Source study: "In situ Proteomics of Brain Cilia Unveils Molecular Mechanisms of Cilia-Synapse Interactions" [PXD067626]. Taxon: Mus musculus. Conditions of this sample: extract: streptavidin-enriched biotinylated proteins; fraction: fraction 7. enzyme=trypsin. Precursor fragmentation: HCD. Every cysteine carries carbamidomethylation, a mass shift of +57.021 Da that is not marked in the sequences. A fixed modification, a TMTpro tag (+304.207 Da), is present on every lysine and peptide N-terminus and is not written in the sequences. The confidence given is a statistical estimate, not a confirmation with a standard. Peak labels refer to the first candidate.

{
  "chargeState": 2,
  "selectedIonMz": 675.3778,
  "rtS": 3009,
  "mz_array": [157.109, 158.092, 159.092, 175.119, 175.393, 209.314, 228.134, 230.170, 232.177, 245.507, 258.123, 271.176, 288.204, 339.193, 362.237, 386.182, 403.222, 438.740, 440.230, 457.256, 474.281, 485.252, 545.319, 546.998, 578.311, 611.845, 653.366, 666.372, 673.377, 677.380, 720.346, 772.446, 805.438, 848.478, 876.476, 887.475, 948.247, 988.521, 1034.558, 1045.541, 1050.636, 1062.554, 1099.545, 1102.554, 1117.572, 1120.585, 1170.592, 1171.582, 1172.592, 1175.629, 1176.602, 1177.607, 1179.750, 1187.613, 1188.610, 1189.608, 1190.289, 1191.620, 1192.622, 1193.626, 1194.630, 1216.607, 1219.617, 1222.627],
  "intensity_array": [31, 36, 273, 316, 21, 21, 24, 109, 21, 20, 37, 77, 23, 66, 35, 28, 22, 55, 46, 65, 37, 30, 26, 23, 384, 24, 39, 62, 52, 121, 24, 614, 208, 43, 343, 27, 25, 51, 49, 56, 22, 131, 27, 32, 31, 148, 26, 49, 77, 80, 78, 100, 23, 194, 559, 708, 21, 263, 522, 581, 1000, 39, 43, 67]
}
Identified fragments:
* 157.11 = y1-H2O
* 158.09 = y1-NH3
* 159.09 = immonium W
* 175.12 = y1
* 271.18 = y2-NH3
* 288.20 = y2
* 362.24 = b1
* 386.18 = internal QAW
* 457.26 = y3-NH3
* 474.28 = y3
* 485.25 = internal VQAW
* 545.32 = y4
* 578.31 = b3
* 666.37 = precursor-H2O++
* 673.38 = y5
* 677.38 = b4
* 772.45 = y6
* 805.44 = b5
* 848.48 = a6
* 876.48 = b6
* 887.48 = y7
* 988.52 = y8
* 1034.56 = a7
* 1062.55 = b7
* 1175.63 = b8
Top hit: GTDVQAWIR
Chance of being right: 0.99
Molecular formula: C54[13C]7H97N15[15N]2O17
Error: -1.0 ppm
Explained intensity: 37%
Bonds covered: 8 of 8
Protein: Lysozyme C (LYZ, P00698)
Position in protein: 135-143
Species: Gallus gallus
Residues the ladder does not order: none